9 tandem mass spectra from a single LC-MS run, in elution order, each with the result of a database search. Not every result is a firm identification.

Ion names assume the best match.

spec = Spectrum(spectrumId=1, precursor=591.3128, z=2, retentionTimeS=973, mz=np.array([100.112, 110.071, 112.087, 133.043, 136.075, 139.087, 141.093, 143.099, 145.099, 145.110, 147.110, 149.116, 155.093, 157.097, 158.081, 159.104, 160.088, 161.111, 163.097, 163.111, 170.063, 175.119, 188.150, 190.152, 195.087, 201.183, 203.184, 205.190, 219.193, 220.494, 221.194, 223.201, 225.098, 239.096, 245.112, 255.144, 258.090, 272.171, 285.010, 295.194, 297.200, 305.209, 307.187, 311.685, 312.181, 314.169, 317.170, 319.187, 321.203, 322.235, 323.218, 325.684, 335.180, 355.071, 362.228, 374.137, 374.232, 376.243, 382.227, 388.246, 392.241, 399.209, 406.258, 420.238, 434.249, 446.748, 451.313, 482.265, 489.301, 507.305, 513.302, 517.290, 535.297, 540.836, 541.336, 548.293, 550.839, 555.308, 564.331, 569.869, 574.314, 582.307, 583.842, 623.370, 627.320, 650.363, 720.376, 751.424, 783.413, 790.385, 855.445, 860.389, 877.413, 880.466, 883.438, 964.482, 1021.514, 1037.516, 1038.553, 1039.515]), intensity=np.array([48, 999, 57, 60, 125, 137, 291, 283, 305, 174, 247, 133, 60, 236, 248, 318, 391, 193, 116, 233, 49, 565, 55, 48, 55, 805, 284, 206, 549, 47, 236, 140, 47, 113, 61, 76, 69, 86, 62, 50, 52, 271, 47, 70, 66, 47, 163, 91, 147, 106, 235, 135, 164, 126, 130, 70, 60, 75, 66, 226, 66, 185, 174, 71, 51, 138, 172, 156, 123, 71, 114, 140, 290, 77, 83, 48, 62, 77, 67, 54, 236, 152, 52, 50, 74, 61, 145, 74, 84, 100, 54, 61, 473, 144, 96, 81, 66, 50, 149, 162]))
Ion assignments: y1 at 175.119, y2 at 312.181, y3 at 399.209, y5 at 627.320, y5++ at 314.169, y6 at 790.385, b1 at 392.241, b2 at 555.308, b4 at 783.413, p-H2O++ at 582.307, Imm-H at 110.071, Imm-R-NH3 at 112.087, Imm-Y at 136.075
Best hit: (itraq8)-SYVESHR
Match probability: 0.30
Competing matches: nothing close

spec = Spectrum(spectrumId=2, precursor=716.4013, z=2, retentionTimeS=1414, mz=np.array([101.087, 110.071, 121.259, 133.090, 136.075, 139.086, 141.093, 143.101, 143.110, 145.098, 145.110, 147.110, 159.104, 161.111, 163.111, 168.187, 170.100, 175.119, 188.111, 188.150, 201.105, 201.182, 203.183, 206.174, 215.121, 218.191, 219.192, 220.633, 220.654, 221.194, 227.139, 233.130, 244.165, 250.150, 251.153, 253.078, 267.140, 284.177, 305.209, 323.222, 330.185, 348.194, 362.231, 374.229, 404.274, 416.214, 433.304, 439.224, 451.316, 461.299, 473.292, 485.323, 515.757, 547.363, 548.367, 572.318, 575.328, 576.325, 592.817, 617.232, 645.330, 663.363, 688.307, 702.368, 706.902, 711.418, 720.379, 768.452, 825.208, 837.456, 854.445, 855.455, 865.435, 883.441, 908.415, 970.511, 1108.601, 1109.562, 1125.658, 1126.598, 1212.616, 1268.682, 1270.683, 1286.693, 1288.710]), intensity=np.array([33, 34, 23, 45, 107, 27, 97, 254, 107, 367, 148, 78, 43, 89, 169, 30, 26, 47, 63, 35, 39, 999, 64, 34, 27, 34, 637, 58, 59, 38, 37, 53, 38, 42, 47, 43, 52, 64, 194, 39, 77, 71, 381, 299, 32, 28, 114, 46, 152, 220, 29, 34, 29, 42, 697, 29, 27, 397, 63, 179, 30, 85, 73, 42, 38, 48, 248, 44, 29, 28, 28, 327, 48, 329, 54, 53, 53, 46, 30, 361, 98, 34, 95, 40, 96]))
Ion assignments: y1 at 451.316, y2 at 548.367, y4 at 768.452, y6 at 970.511, b1 at 362.231, b2 at 461.299, b3 at 576.325, b4 at 663.363, b5 at 720.379, b6 at 883.441, b5-H2O at 702.368, b6-H2O at 865.435, a2 at 433.304, p-H2O++ at 706.902, Imm-Y at 136.075, cleaved tag at 305.209
Best hit: (itraq8)-GVDSGYPK(itraq8) picked at isotope +1
Match probability: 0.90
Competing matches: nothing close

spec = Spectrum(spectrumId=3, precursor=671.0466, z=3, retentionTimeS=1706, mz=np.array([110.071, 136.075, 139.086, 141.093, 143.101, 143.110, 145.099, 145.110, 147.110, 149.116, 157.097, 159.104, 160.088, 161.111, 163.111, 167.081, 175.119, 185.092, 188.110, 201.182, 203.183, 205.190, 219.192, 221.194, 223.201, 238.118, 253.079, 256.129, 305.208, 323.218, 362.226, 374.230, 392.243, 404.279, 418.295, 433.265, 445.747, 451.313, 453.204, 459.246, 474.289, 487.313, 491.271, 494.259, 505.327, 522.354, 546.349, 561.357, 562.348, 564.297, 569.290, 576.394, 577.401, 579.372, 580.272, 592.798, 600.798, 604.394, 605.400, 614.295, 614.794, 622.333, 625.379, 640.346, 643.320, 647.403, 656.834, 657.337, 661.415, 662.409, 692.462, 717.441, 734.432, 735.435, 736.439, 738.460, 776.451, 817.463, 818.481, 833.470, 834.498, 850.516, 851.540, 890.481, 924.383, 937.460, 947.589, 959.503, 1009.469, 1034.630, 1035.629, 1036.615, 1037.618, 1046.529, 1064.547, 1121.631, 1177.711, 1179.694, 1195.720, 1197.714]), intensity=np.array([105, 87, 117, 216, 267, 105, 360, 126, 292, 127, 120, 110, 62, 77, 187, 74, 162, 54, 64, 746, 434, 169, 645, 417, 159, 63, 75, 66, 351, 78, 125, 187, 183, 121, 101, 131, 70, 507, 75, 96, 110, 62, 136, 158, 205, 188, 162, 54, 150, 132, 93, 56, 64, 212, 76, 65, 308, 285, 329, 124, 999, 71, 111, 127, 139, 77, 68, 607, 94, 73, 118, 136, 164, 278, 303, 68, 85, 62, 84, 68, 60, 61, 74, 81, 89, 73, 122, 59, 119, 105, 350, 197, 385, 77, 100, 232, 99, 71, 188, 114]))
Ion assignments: y1 at 451.313, y2 at 579.372, y3 at 692.462, y5 at 850.516, y6 at 947.589, y6++ at 474.289, y7 at 1034.630, y8 at 1121.631, b1 at 362.226, b2 at 433.265, b3 at 546.349, b4 at 647.403, b5 at 776.451, b6 at 833.470, b7 at 890.481, b9 at 1064.547, y2-NH3 at 562.348, b8-H2O at 959.503, b9-H2O at 1046.529, cleaved tag at 305.208
Best hit: (itraq8)-GALTEGGSSPSALQK(itraq8)
Match probability: 0.90
Competing matches: nothing close

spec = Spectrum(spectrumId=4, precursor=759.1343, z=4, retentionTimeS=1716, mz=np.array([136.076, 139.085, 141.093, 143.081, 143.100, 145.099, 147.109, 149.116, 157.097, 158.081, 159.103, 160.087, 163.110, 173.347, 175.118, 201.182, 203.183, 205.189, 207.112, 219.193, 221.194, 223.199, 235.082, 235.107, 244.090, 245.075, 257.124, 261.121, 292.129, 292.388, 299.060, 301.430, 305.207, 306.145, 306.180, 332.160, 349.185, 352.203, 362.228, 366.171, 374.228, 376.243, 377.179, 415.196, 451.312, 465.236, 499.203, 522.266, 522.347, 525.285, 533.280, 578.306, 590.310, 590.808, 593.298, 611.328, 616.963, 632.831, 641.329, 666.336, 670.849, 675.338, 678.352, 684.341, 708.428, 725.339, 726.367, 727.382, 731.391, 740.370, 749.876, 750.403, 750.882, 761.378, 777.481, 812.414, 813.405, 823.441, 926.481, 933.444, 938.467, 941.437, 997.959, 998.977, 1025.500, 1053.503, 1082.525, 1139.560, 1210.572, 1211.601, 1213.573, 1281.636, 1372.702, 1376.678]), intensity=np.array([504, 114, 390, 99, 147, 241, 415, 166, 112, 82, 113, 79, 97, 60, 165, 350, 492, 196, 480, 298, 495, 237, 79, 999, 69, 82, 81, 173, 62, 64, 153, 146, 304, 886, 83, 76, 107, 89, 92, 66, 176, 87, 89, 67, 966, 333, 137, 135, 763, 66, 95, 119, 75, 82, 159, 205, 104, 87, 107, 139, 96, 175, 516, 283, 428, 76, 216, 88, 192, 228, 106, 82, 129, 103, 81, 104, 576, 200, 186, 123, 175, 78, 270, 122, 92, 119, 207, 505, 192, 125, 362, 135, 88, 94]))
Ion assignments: y1 at 451.312, y2++ at 306.180, y3 at 726.367, y4 at 813.405, y5 at 926.481, y16++ at 1053.503, b1 at 376.243, b9++ at 533.280, b10++ at 590.310, b12++ at 684.341, b14++ at 761.378, b17++ at 933.444, b18++ at 997.959, b12-H2O++ at 675.338, cleaved tag at 305.207, b10++ isotope at 590.808
Best hit: (itraq8)-AAAQGAGPHNTSPGTQDELISDC(cam)K(itraq8)
Match probability: 0.99
Competing matches: nothing close

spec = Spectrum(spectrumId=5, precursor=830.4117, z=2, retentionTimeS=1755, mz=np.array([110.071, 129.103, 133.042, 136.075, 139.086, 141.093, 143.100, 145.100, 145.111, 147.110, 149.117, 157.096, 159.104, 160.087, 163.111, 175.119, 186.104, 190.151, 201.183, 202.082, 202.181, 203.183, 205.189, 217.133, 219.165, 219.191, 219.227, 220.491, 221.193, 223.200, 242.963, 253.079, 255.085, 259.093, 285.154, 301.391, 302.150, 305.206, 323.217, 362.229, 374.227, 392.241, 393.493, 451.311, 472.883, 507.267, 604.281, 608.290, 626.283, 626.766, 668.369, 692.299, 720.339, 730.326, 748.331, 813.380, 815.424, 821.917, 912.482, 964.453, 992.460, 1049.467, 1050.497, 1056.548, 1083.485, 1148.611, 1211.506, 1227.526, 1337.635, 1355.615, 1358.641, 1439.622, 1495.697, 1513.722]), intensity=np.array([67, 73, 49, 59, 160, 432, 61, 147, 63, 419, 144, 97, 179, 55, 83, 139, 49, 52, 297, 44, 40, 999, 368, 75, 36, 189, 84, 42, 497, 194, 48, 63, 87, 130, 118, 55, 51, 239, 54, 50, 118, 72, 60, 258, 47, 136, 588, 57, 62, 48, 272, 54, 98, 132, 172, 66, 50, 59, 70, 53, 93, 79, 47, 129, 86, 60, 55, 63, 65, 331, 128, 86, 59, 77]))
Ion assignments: y1 at 451.311, y3 at 668.369, y4 at 815.424, y5 at 912.482, y7 at 1056.548, b1 at 392.241, b2 at 507.267, b3 at 604.281, b5 at 748.331, b7 at 992.460, b8 at 1049.467, y9-NH3++ at 626.283, b5-H2O at 730.326, a5 at 720.339, a7 at 964.453, p-NH3++ at 821.917, Imm-C(cam) at 133.042
Best hit: (itraq8)-SDN(-nh3)GSPFGC(cam)K(itraq8)
Match probability: 0.90
Competing matches: nothing close

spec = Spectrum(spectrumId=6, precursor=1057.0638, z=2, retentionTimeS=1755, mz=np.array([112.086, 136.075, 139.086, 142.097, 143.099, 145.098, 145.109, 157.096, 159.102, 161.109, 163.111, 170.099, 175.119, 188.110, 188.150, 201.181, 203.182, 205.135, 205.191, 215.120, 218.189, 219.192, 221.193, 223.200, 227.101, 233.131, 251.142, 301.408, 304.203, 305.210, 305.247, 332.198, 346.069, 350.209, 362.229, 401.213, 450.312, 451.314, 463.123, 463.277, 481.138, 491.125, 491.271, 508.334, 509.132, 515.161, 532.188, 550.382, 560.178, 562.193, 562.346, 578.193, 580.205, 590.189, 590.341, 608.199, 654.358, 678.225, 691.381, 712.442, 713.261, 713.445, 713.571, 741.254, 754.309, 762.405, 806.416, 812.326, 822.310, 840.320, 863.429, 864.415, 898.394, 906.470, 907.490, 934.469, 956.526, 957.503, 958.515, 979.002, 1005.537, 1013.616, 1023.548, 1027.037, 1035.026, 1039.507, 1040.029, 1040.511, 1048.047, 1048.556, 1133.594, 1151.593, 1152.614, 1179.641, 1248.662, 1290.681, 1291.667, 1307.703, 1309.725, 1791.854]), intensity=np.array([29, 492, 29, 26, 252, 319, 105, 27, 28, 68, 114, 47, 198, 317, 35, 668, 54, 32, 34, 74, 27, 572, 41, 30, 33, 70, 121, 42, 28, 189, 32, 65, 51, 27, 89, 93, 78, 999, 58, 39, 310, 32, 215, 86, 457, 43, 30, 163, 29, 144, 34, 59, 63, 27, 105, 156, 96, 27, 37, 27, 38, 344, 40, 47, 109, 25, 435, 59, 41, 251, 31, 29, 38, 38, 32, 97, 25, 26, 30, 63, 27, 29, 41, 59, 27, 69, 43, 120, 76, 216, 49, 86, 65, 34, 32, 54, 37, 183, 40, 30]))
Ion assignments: y1 at 175.119, y3 at 401.213, y10 at 1179.641, y12 at 1307.703, y12++ at 654.358, y14++ at 762.405, b1 at 362.229, b2 at 491.271, b3 at 590.341, b4 at 691.381, b5 at 806.416, b6 at 863.429, b7 at 934.469, y12-NH3 at 1290.681, a2 at 463.277, a3 at 562.346, p-H2O++ at 1048.047, p-NH3++ at 1048.556, Imm-R-NH3 at 112.086, cleaved tag at 305.210
Best hit: (itraq8)-GEVTN(deam)GAPSPEVIRPER
Match probability: 0.99
Competing matches: nothing close

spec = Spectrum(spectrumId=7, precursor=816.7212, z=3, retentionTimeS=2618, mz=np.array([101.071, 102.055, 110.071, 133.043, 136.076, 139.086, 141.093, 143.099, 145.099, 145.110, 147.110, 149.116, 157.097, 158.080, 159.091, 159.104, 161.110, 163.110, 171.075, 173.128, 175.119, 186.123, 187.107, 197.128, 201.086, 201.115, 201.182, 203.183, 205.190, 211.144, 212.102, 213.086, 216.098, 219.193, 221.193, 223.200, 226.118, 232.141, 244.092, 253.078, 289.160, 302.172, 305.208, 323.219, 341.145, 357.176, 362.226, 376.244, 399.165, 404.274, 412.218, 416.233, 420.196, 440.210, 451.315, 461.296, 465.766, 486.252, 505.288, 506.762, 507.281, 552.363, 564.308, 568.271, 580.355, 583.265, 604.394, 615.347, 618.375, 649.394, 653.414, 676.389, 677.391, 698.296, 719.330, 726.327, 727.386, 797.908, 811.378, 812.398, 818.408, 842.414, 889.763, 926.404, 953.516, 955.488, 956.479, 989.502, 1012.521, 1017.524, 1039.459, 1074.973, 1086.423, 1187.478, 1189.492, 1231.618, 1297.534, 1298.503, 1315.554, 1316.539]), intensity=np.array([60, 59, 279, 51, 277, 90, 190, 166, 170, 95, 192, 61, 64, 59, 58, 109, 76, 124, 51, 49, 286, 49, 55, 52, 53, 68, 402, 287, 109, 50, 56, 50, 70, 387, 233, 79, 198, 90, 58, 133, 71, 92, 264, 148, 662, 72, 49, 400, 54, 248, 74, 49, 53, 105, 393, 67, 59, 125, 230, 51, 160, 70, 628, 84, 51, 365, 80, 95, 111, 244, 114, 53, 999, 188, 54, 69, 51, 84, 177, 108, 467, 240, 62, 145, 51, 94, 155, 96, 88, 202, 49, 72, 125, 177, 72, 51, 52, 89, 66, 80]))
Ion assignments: y1 at 175.119, y2 at 289.160, y3 at 420.196, y4 at 583.265, y5 at 698.296, y6 at 811.378, y7 at 926.404, y8 at 1086.423, y9 at 1187.478, y10 at 1315.554, b1 at 376.244, b2 at 507.281, b3 at 564.308, b4 at 677.391, y10-H2O at 1297.534, y10-NH3 at 1298.503, a4 at 649.394, GIP(ox)Q internal at 412.218, Imm-Q at 101.071, Imm-C(cam) at 133.043, Imm-Y at 136.076
Best hit: (itraq8)-AMGIP(ox)QDVQTC(cam)DIDYMNR picked at isotope +1
Match probability: 0.99
Competing matches: nothing close

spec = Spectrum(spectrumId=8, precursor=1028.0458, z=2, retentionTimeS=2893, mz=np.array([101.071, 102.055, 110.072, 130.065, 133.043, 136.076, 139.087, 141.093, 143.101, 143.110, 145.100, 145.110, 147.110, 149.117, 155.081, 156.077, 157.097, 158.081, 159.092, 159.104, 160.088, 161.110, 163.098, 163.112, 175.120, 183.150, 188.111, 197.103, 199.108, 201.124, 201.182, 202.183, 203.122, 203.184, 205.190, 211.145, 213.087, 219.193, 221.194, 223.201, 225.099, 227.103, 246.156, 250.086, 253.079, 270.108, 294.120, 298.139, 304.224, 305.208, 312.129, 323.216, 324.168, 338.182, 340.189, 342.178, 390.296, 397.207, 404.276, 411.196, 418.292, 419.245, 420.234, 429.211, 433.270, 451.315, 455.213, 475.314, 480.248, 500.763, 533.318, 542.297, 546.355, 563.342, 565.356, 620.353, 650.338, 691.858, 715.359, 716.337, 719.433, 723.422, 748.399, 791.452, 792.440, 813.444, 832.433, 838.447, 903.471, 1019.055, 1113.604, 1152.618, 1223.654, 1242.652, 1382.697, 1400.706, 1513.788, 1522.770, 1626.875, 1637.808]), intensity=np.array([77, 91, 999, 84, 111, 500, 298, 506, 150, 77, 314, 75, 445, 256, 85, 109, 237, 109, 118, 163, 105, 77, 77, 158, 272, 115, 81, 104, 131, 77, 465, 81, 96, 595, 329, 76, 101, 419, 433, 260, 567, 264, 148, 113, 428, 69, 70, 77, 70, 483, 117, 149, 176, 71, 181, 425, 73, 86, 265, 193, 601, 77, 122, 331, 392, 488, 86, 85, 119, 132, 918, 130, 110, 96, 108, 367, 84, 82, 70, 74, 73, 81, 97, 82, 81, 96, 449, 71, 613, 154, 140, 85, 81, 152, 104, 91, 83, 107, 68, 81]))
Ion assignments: y3 at 342.178, y4 at 429.211, y5 at 542.297, y8 at 813.444, y11 at 1152.618, y12 at 1223.654, y15 at 1522.770, y16 at 1637.808, b1 at 418.292, b2 at 533.318, b3 at 620.353, b5 at 832.433, b6 at 903.471, b8 at 1113.604, b9 at 1242.652, b11 at 1400.706, b12 at 1513.788, b13 at 1626.875, y3-H2O at 324.168, y4-H2O at 411.196, b11-H2O at 1382.697, a1 at 390.296, p-H2O++ at 1019.055, SHS-H2O internal at 294.120, SHS internal at 312.129, ISH internal at 338.182, DAPL internal at 397.207, Imm-E at 102.055, Imm-H at 110.072
Best hit: (itraq8)-IDSPDAPLEGTIISHSV
Match probability: 0.99
Competing matches: nothing close

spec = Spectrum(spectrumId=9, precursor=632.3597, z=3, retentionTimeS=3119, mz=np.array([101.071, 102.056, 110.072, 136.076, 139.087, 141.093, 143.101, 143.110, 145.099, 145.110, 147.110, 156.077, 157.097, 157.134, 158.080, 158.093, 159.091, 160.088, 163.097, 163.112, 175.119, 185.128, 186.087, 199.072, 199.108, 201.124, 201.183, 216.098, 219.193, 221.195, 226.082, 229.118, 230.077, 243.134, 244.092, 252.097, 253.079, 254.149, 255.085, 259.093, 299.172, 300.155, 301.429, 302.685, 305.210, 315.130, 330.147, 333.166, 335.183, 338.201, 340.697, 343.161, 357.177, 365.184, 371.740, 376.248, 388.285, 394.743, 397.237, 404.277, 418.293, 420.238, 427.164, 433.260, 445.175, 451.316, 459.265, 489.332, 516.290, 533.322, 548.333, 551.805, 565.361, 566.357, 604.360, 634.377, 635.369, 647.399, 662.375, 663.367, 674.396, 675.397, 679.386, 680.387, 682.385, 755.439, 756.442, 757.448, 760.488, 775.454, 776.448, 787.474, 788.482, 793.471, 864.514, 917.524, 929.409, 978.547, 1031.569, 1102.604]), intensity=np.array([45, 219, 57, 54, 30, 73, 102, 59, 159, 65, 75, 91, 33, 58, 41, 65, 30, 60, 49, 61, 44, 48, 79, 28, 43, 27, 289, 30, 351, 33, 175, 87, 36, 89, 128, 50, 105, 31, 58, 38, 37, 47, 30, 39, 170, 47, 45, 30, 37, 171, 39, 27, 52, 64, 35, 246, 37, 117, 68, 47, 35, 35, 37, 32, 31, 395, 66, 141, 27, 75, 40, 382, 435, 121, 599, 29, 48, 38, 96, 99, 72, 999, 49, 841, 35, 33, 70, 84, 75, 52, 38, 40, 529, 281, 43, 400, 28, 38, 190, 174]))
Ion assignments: y1 at 451.316, y2 at 565.361, y3 at 680.387, y3++ at 340.697, y4 at 793.471, y4++ at 397.237, y5 at 864.514, y6 at 978.547, b1 at 376.248, b2 at 489.332, b3 at 604.360, b4 at 675.397, b5 at 788.482, b6 at 917.524, b7 at 1031.569, b8 at 1102.604, y2-NH3 at 548.333, y3-H2O at 662.375, y3-NH3 at 663.367, y4-NH3 at 776.448, a4 at 647.399, a5 at 760.488, AL-CO internal at 157.134, NA-CO internal at 158.093, AL internal at 185.128, NA internal at 186.087, LD-CO internal at 201.124, EN-CO internal at 216.098, EN-H2O internal at 226.082, LD internal at 229.118, N(deam)N internal at 230.077, LE internal at 243.134, EN internal at 244.092, NAL internal at 299.172, LDA internal at 300.155, ENA internal at 315.130, LN(deam)N internal at 343.161, LEN internal at 357.177, Imm-E at 102.056, cleaved tag at 305.210
Best hit: (itraq8)-ALDALENALN(deam)NK(itraq8)
Match probability: 0.98
Competing matches: nothing close

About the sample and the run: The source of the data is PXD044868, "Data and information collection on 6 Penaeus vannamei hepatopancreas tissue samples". Species: Penaeus vannamei. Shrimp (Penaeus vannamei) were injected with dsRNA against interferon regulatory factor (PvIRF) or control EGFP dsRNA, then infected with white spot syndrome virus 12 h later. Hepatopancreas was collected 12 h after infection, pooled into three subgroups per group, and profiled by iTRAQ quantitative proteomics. Conditions of this sample: material: hepatopancreas; treatment: white spot syndrome virus infection; time: 12 h post infection. Digestion: trypsin. Note that the instrument was Q Exactive HF.